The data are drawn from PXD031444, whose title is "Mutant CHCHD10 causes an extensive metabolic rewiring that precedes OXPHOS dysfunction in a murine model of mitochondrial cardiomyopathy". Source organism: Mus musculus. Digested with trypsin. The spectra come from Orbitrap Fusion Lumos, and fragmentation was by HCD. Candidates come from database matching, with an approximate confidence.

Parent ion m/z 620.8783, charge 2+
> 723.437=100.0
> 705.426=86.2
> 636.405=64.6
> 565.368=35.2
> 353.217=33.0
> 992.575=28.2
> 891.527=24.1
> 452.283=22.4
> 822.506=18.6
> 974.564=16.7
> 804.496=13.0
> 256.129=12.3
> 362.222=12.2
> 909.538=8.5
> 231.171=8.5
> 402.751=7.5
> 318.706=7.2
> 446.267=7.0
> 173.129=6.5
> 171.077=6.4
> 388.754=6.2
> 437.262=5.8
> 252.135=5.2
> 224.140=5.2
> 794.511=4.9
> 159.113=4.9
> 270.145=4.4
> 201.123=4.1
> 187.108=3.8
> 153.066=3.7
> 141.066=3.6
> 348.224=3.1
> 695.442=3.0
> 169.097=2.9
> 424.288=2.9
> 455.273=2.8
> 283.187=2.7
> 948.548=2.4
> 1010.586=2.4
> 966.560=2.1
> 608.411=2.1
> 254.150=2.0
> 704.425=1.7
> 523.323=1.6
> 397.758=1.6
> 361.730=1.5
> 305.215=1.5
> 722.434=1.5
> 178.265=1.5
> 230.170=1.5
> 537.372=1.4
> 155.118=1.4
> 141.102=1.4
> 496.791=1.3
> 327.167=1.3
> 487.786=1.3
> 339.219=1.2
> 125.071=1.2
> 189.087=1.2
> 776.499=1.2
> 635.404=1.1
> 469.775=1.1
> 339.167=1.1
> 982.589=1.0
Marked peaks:
ion	m/z
y2	231.171
b1	452.283
b2	565.368
b3	636.405
b4	723.437
b5	822.506
b6	909.538
b7	1010.586
b4-H2O	705.426
b5-H2O	804.496
b6-H2O	891.527
b7-H2O	992.575
a1	424.288
a2	537.372
a3	608.411
a4	695.442
a5	794.511
a7	982.589
internal-SV-CO	159.113
internal-SV-H2O	169.097
internal-ST-H2O	171.077
internal-TV-CO	173.129
internal-SV	187.108
internal-ST	189.087
internal-TV	201.123
intact tag	305.215
Possible sequences:
  (tmtpro)-FLASVSTVL (0.50)
  (tmtpro)-FIASVSTVL (0.50)
The sequence fits with Ile and with Leu.
Observed mass: 1239.742 Da